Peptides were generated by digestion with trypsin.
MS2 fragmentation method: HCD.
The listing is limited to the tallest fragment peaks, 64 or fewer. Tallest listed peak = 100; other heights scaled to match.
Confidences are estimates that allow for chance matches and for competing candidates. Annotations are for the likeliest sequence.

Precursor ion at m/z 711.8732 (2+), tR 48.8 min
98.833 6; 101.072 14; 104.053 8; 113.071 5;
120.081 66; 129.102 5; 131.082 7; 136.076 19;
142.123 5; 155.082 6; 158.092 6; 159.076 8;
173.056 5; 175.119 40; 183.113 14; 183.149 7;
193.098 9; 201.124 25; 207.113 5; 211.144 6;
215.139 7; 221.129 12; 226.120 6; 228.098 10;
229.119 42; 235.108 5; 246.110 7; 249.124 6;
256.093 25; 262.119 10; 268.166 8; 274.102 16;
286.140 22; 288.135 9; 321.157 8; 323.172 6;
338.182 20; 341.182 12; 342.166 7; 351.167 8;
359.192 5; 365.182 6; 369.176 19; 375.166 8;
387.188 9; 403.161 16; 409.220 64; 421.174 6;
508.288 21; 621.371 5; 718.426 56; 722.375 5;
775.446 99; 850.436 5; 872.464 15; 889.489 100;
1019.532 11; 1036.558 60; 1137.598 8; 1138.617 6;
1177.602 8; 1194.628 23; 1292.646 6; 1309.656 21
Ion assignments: 175.119 y1; 338.182 y2; 409.220 y3; 508.288 y4; 621.371 y5; 718.426 y6; 775.446 y7; 889.489 y8; 1036.558 y9; 1137.598 y10; 1194.628 y11; 1309.656 y12; 229.119 b2; 286.140 b3; 387.188 b4; 158.092 y1-17; 321.157 y2-17; 872.464 y8-17; 1019.532 y9-17; 1177.602 y11-17; 369.176 b4-18; 201.124 a2; 359.192 a4; 131.082 internal GT-28; 155.082 internal GP; 159.076 internal GT; 173.056 internal DG; 183.149 internal PL-28; 207.113 internal AY-28; 211.144 internal PL; 221.129 internal TF-28; 235.108 internal AY; 249.124 internal TF; 256.093 internal DGT-18; 262.119 internal FN; 268.166 internal GPL; 274.102 internal DGT; 421.174 internal DGTF; 120.081 Imm-F; 136.076 Imm-Y
Hits:
1. IDGTFNGPLVAYR (99%)
Modified residues: none
Elemental formula: C65H99N17O19
Mass error: +1.1 ppm
Explained intensity: 83%
Precursor neutral mass: 1421.732 Da